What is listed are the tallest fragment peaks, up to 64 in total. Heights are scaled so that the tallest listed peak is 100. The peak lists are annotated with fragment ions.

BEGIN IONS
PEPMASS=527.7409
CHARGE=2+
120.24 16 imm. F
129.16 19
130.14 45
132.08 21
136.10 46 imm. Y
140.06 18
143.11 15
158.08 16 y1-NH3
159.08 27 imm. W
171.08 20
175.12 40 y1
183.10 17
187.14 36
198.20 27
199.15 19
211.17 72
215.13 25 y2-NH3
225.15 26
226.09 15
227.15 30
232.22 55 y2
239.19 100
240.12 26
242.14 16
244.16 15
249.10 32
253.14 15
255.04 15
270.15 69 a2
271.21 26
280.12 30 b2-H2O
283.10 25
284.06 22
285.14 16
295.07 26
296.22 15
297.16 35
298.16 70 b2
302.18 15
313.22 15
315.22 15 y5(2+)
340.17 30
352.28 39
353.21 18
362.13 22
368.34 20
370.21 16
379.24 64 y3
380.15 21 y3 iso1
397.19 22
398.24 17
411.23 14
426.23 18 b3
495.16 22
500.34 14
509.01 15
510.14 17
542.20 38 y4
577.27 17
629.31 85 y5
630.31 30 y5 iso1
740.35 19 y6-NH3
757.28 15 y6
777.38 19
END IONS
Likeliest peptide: (-17.03)-QWQSYFGR, probability 99%
Elemental formula: C50H63N13O13
Monoisotopic mass: 1053.4668 Da
Precursor mass error: +0.4 ppm
Protein match: Protein SCAI (Scai, Q8C8N2)
Residues: 86-93
Measured neutral mass: 1053.467 Da
Order not fixed by the main ion series: Q1-W2

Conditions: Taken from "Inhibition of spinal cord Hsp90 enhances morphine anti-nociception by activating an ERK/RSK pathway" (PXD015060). Origin (species): Mus musculus. MS used: Orbitrap Fusion Lumos. Low-resolution MS/MS; allow 0.5 m/z on fragment masses.